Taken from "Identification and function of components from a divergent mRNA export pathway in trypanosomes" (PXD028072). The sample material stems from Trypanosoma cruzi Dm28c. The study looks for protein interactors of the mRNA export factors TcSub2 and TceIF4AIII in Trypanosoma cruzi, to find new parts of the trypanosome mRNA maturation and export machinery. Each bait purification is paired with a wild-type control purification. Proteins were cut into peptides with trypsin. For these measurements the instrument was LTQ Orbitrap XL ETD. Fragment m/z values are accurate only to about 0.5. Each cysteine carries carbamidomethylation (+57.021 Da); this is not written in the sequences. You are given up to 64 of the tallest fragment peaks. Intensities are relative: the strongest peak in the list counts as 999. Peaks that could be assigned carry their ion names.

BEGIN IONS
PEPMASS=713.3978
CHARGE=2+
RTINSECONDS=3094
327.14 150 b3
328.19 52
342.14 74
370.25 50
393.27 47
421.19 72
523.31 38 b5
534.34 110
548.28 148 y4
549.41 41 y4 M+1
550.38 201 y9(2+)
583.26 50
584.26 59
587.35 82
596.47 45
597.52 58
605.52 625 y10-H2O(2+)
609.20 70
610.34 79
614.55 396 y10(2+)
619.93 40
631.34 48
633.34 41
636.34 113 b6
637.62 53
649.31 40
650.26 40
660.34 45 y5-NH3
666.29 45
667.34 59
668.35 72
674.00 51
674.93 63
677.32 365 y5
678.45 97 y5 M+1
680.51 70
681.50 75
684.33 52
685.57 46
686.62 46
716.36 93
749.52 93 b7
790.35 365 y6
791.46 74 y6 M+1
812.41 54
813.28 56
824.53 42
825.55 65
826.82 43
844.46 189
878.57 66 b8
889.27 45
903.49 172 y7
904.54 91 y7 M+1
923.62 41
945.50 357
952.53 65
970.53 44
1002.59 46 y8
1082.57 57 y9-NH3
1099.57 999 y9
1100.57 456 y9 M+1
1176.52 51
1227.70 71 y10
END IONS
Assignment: VVQPVLLENMQR
Conf.: 99%
Modifications: none; Chemical formula: C62H108N18O18S; Theoretical neutral mass: 1424.7810 Da; Neutral mass: 1424.781 Da; Stretches of unproven order: N9-R12